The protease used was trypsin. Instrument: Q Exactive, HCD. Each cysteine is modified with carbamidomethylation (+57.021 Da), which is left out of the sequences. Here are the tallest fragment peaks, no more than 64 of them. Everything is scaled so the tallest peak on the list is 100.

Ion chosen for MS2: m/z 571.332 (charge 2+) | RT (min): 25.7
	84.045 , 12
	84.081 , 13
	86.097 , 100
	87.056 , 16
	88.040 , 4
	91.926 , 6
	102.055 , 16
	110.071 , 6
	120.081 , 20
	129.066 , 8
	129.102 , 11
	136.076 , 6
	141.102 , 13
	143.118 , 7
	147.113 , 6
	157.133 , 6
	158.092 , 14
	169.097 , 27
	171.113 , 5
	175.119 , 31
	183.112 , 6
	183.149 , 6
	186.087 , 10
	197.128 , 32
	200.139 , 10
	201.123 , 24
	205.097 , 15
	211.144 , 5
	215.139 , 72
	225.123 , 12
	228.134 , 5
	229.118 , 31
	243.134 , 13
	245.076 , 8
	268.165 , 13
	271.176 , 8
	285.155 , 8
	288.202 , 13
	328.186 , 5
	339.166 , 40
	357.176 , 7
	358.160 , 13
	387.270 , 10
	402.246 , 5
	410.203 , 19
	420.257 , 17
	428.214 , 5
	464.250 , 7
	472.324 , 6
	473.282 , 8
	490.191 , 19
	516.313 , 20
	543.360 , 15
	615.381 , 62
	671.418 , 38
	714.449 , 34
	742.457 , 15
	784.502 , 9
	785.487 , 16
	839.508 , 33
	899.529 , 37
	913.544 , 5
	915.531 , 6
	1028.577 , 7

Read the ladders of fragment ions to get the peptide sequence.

For precursor m/z 571.332 and charge 2+: neutral mass 1140.649 Da.

Series: y; read from: C-terminus; start: water plus a proton (19.018):
y1 175.119: +156.101 = R
y2 288.202: +113.083 = L/I
y4 472.324: +184.122 = perhaps A + L/I (order unknown)
y5 543.360: +71.036 = A
y6 671.418: +128.058 = Q
y7 784.502: +113.084 = L/I
y8 913.544: +129.042 = E
y9 1028.577: +115.033 = D
What is left from the last y ion to MH+: 113.08 = L/I

The b-ion series, read from the N-terminus, with a start of 1.007 (one proton):
b2 229.118: +228.111 = perhaps D + L/I, or E + V, or M + P (order unknown)
b3 358.160: +129.042 = E

Partial sequence: LDELQA[gap 184.122]LR. L = Leu or Ile.

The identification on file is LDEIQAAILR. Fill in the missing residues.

The gap of 184.122 is AI, calculated 184.121.
Its calculated mass is 1140.650 Da, and the precursor gives 1140.649.

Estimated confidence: 99%
Identified fragments: 175.119 (y1) | 288.202 (y2) | 472.324 (y4) | 543.360 (y5) | 671.418 (y6) | 784.502 (y7) | 913.544 (y8) | 1028.577 (y9) | 229.118 (b2) | 358.160 (b3) | 158.092 (y1-NH3) | 271.176 (y2-NH3) | 201.123 (a2) | 84.045 (immonium E-H2O) | 86.097 (immonium L/I) | 88.040 (immonium D) | 102.055 (immonium E)